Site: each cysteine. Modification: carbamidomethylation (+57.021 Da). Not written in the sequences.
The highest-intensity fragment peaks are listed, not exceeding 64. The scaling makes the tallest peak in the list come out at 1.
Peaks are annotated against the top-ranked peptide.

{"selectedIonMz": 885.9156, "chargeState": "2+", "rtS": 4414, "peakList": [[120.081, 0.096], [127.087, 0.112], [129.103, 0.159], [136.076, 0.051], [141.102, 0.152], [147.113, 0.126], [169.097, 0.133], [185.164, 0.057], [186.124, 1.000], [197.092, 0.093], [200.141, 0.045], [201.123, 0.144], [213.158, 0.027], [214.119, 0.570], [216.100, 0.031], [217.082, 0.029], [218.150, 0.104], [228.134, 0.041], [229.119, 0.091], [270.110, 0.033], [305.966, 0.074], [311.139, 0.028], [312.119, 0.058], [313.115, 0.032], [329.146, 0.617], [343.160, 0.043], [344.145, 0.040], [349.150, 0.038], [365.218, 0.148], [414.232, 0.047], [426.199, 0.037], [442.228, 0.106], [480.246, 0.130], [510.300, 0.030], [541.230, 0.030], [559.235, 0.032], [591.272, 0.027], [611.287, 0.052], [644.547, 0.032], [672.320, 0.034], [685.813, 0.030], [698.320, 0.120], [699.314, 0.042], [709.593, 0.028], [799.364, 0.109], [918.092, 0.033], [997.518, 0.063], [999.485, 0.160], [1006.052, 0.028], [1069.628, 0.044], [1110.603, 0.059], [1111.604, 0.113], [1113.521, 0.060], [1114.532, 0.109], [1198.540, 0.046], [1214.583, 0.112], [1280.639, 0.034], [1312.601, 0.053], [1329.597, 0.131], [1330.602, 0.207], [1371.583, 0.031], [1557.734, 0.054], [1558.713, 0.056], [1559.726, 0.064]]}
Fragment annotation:
* 120.081 = imm. F
* 129.103 = y1-H2O
* 147.113 = y1
* 186.124 = a2
* 197.092 = b2-NH3
* 200.141 = y2-H2O
* 201.123 = y2-NH3
* 214.119 = b2
* 216.100 = int TN
* 217.082 = int DT
* 218.150 = y2
* 228.134 = int NI
* 229.119 = int DL
* 311.139 = b3-H2O
* 312.119 = b3-NH3
* 329.146 = b3
* 344.145 = int DLD
* 365.218 = y3
* 414.232 = a4
* 442.228 = b4
* 480.246 = y4
* 611.287 = y5
* 698.320 = y6
* 799.364 = y7
* 999.485 = y9
* 1113.521 = y10
* 1214.583 = y11
* 1329.597 = y12
* 1330.602 = y12 M+1
Matches:
1. NVDLDTNISTSMDFAK - secure, 99%
Formula: C74H119N19O29S
Explained intensity: 71%
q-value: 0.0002
Protein match: Phosphatase (CD630_25610, Q182P9)
Protein positions: 211-226
Protein's organism: Clostridioides difficile
Neutral mass: 1769.817 Da
Stretches of unproven order: N1-V2, I8-S9

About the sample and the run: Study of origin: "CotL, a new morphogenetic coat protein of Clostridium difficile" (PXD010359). The specimen is from Clostridioides difficile 630. Experimental condition: strain: 630; material: spores; extract: total spore proteins, urea 8 M. Proteins were subjected to digestion with trypsin. Instrument: Q Exactive HF, HCD.